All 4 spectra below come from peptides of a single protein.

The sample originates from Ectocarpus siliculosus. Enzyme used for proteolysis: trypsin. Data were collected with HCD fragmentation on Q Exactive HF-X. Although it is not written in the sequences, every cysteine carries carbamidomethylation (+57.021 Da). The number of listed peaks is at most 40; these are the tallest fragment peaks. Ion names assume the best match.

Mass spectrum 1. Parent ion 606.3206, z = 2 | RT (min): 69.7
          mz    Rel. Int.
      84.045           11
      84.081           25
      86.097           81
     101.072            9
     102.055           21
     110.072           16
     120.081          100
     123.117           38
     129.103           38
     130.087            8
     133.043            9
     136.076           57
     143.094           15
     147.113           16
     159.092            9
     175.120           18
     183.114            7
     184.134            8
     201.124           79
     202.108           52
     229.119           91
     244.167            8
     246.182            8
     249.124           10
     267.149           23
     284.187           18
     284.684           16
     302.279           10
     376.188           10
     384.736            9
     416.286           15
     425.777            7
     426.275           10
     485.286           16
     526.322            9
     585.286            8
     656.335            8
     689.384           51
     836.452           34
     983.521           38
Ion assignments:
  147.113 y1 +K
  246.182 y2 +V
  416.286 y4 +GL
  689.384 y7 +GTD
  836.452 y8 +F
  983.521 y9 +F
  229.119 b2 +VE
  376.188 b3 +F
  129.103 y1-H2O
  130.087 y1-NH3
  201.124 a2
  84.045 imm. E-H2O
  84.081 imm. K-NH3
  86.097 imm. L/I
  102.055 imm. E
  120.081 imm. F
Match: VEFFGTDGLVK - 99%

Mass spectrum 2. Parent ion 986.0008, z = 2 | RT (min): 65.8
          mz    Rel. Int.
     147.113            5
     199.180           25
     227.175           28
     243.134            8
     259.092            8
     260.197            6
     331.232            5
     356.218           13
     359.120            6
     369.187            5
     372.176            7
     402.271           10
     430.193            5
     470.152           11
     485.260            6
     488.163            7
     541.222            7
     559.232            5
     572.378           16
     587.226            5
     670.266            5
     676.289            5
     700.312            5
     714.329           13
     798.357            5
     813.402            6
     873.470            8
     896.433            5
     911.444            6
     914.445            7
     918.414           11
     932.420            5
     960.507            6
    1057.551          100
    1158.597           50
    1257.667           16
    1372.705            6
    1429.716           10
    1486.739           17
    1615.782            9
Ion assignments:
  147.113 y1 +K
  260.197 y2 +L
  331.232 y3 +A
  402.271 y4 +A
  572.378 y6 +GL
  873.470 y9 +GED
  960.507 y10 +S
  1057.551 y11 +P
  1158.597 y12 +T
  1257.667 y13 +V
  1372.705 y14 +D
  1429.716 y15 +G
  1486.739 y16 +G
  1615.782 y17 +E
  227.175 b2 +IL
  356.218 b3 +E
  485.260 b4 +E
  714.329 b7 +GGD
  813.402 b8 +V
  914.445 b9 +T
  896.433 b9-H2O
  199.180 a2
  243.134 int(LE)
  259.092 int(EE)
  359.120 int(EGGD)
  372.176 int(LEE)
Match: ILEEGGDVTPSGEDGLAALK - 99%

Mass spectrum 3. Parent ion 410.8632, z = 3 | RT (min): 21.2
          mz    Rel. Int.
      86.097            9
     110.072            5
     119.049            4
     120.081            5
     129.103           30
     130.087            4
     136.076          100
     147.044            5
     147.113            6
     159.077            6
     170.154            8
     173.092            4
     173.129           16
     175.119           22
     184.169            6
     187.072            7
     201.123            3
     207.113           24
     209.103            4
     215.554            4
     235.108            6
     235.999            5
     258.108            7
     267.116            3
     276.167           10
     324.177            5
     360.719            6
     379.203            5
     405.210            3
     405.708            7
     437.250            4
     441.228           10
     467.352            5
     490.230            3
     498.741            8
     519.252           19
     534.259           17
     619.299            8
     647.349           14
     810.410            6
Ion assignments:
  175.119 y1 +R
  276.167 y2 +T
  405.210 y3 +E
  519.252 y4 +N
  647.349 y5 +K
  324.177 y5^2+
  810.410 y6 +Y
  405.708 y6^2+
  441.228 y7^2+ +A
  498.741 y8^2+ +D
  534.259 y9^2+ +A
  235.108 b2 +YA
  490.230 y8-NH3^2+
  207.113 a2
  159.077 int(AD-CO)
  187.072 int(AD)
  258.108 int(ADA)
  136.076 imm. Y
Match: YADAYKNETR - 99%

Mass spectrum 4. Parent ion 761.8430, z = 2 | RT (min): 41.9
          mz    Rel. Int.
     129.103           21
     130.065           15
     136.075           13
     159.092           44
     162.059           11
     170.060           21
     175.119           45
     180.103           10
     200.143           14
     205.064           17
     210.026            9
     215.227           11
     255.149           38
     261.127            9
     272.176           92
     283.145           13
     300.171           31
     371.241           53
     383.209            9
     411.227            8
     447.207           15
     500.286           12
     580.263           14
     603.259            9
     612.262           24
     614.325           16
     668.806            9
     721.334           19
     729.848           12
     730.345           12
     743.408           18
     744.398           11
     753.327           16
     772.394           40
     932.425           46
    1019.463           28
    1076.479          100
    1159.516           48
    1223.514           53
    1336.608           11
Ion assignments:
  175.119 y1 +R
  371.241 y3 +PV
  500.286 y4 +E
  614.325 y5 +N
  772.394 y7 +GT
  932.425 y8 +C
  1019.463 y9 +S
  1076.479 y10 +G
  1223.514 y11 +M[+15.9949]
  612.262 y11^2+
  1336.608 y12 +L
  668.806 y12^2+
  300.171 b2 +WL
  447.207 b3 +M[+15.9949]
  1159.516 y11-CH4SO
  580.263 y11-CH4SO^2+
  603.259 y11-H2O^2+
  383.209 b3-CH4SO
  272.176 a2
  729.848 precursor-CH4SO^2+
  753.327 precursor-NH3^2+
  205.064 int(M[+15.9949]G)
  261.127 int(LM[+15.9949])
  159.092 imm. W
  730.345 precursor-CH4SO^2+ isotope
Match: WLM[+15.9949]GSCGTNEPVR - 99%

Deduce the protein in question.
Oxidoreductase, NAD-binding, myo-inositol 2-dehydrogenase (Esi_0110_0059, D7FHR9).

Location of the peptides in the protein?
WLMGSCGTNEPVR (207-219), VEFFGTDGLVK (275-285), YADAYKNETR (316-325), ILEEGGDVTPSGEDGLAALK (330-349).

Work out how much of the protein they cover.
The peptides include 54 of the 371 residues of the protein (15%).